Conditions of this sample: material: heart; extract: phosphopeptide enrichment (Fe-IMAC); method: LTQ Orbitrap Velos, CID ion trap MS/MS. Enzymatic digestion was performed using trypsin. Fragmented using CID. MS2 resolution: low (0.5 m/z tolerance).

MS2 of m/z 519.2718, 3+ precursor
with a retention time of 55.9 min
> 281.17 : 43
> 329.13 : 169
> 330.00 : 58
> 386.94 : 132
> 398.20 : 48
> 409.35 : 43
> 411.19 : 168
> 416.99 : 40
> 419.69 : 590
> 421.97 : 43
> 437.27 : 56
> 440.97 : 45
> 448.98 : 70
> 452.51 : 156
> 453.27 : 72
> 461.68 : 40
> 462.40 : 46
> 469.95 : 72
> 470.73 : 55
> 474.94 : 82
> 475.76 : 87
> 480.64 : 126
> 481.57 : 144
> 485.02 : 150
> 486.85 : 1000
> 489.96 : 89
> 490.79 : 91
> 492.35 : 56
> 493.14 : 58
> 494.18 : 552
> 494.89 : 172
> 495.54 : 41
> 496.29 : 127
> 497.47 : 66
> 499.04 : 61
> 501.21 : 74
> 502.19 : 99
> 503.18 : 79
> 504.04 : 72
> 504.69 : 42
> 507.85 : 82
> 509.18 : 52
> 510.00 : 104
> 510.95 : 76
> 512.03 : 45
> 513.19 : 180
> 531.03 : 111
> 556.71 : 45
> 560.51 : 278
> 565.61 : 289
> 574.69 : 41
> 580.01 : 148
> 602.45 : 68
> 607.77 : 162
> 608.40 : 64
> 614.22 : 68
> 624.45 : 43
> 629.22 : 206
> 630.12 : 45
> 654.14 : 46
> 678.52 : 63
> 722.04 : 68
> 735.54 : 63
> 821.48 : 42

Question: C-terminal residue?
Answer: Arginine, R.

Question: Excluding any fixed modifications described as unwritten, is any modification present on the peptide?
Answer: Yes. On the peptide: phosphorylation on S11.

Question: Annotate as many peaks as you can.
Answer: 329.13 (y3+ +PGR), 496.29 (y4+ +S[+79.9663]), 821.48 (y7+ +PLD), 411.19 (y7++), 560.51 (y10++ +GLK), 419.69 (y11+++ +H), 678.52 (y12++ +V), 722.04 (y13++ +S), 437.27 (b4+), 494.18 (b5+ +G), 735.54 (b7+ +LK), 531.03 (b10++ +PLD), 398.20 (y4-H3PO4+), 513.19 (y5-H3PO4+), 580.01 (y11-H3PO4++), 565.61 (b11-H3PO4++), 629.22 (y11++ or y12-H3PO4++), 486.85 (prec-H3PO4+++)

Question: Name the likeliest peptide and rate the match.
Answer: LSVHGLKPLDS[+79.9663]PGR
How sure: firm, 99%

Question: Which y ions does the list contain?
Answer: y3, y4, y7, y10, y11, y12 and y13.

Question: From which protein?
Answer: Thyroid hormone receptor interactor 11 (Trip11, B2RY51), residues 1878 to 1891.

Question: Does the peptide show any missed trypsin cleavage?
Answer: None.